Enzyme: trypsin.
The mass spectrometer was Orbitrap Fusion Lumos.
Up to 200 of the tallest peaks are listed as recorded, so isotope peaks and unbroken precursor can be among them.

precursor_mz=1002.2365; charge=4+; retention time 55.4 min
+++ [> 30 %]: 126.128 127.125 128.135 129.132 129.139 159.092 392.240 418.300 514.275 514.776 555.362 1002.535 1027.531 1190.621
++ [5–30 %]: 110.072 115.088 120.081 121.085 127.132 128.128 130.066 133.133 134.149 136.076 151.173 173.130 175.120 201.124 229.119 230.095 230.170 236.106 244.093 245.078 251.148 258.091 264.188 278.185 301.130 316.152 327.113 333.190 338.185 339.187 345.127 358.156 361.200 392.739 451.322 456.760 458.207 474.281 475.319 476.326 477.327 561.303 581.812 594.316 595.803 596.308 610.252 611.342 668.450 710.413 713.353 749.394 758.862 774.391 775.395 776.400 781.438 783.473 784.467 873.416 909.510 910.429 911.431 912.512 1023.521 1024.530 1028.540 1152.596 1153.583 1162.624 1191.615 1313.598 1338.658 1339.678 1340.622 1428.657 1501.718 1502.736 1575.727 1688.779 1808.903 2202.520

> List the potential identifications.
(tmtpro)-LHLDEDYPC(cam)SLVGNWNTWYGEQDQAVHLWR - 0.99

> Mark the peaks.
[(110.072, "immonium H"), (126.128, "reporter"), (127.125, "reporter"), (127.132, "reporter"), (128.128, "reporter"), (128.135, "reporter"), (129.132, "reporter"), (129.139, "reporter"), (134.149, "reporter"), (136.076, "immonium Y"), (159.092, "immonium W"), (173.130, "int SL-CO"), (175.120, "y1"), (201.124, "int SL"), (229.119, "int LD"), (230.095, "int PC(cam)-CO"), (244.093, "int QD"), (245.078, "int DE"), (258.091, "int PC(cam)"), (278.185, "b2 2+"), (301.130, "int NW"), (327.113, "int PC(cam)S-H2O"), (345.127, "int PC(cam)S"), (361.200, "y2"), (392.240, "b4 2+"), (392.739, "b4 2+ isotope"), (418.300, "b1"), (456.760, "b5 2+"), (458.207, "int PC(cam)SL"), (474.281, "y3"), (514.275, "b6 2+"), (514.776, "b6 2+ isotope"), (555.362, "b2"), (594.316, "y4-NH3"), (595.803, "b7 2+"), (596.308, "b7 2+ isotope"), (611.342, "y4"), (668.450, "b3"), (710.413, "y5"), (758.862, "b10-H2O 2+"), (781.438, "y6"), (783.473, "b4"), (909.510, "y7"), (912.512, "b5"), (1024.530, "y8"), (1027.531, "b6"), (1028.540, "b6 isotope"), (1152.596, "y9"), (1190.621, "b7"), (1191.615, "b7 isotope"), (1338.658, "y11"), (1501.718, "y12")]

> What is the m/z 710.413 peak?
m/z 710.413 is labelled y5, which refers to the last 5 residues (VHLWR), charge 1+.

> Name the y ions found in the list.
y1, y2, y3, y4, y5, y6, y7, y8, y9, y11 and y12.

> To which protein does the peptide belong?
Protein NipSnap homolog 1 (Nipsnap1, O55125), residues 98 to 127.